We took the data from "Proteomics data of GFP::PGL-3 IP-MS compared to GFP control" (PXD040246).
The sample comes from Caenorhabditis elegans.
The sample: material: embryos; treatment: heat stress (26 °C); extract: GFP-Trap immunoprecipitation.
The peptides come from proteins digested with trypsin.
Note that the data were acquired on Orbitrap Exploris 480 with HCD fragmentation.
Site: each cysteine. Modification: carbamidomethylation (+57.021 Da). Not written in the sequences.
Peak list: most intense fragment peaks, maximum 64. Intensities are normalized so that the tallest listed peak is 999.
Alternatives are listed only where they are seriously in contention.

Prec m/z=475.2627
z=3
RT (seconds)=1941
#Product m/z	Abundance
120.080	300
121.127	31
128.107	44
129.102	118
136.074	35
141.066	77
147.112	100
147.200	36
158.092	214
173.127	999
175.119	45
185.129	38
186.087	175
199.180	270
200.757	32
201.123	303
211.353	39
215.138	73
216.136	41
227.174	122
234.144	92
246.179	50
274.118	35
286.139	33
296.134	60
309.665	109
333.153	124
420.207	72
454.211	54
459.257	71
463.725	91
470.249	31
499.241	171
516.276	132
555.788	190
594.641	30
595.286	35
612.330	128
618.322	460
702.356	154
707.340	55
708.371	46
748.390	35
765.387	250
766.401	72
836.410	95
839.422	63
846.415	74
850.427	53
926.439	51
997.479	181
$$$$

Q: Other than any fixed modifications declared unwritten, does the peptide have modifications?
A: No modifications to list.

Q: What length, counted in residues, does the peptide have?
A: 13 amino acid residues.

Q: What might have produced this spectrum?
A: TVIIASHWGPQSK
P(correct): 0.99

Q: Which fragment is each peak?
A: y1 147.112; y2 234.144; y4 459.257; y5 516.276; y6 702.356; y7 839.422; y7++ 420.207; y8 926.439; y8++ 463.725; y9 997.479; y9++ 499.241; y10++ 555.788; y11++ 612.330; b2 201.123; y1-H2O 129.102; y2-H2O 216.136; a2 173.127; internal-IA 185.129; internal-II-CO 199.180; internal-II 227.174; internal-ASH 296.134

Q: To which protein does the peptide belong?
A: Protein pid-2 (pid-2, Q9N3P1), residues 2 to 14.

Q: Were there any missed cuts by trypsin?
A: None were missed.

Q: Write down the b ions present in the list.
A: b2.

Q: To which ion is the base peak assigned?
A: Ion a2 is the peak at m/z 173.127: the first 2 residues (TV), charge 1+, minus CO.